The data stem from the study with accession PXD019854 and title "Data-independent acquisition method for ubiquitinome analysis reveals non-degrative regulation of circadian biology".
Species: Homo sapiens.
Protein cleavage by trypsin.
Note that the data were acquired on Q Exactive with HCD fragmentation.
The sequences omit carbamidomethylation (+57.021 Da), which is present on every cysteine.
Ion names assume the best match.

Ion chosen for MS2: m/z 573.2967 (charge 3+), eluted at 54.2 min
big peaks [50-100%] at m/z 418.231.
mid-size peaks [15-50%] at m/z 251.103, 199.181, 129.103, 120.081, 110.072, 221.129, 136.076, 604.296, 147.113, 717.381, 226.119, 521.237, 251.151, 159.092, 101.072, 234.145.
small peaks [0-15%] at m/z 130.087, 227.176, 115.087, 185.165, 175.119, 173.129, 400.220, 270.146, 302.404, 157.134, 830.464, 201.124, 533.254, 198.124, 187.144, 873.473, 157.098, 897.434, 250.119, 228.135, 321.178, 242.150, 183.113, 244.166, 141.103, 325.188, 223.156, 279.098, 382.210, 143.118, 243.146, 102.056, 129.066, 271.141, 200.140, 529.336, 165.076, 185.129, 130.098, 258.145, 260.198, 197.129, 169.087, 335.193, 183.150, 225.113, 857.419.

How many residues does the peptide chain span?
Length: 15 residues.

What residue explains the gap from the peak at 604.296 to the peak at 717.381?
The residue mass of leucine or isoleucine (L/I) is 113.084, which matches the gap of 113.085.

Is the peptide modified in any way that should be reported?
Yes. Present: a diglycine remnant of ubiquitin on K3.

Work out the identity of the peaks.
147.113 -> y1 +K; 234.145 -> y2 +S; 321.178 -> y3 +S; 418.231 -> y4 +P; 533.254 -> y5 +D; 604.296 -> y6 +A; 717.381 -> y7 +I; 873.473 -> y9 +GV; 279.098 -> b2 +DY; 521.237 -> b3 +K[+114.0429]; 129.103 -> y1-H2O; 130.087 -> y1-NH3; 400.220 -> y4-H2O; 251.103 -> a2; 325.188 -> internal-PQV; 382.210 -> internal-PQVG; 101.072 -> Imm-Q; 136.076 -> Imm-Y

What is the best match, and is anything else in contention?
- DYK[+114.0429]PQVGVIADPSSK | 99%

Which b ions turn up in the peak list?
b2 and b3.

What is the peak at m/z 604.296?
m/z 604.296: y6, the last 6 residues (ADPSSK), charge 1+.

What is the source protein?
Collagen alpha-1(XII) chain (COL12A1, Q99715), residues 2603 to 2617.

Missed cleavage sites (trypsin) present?
No missed cleavages.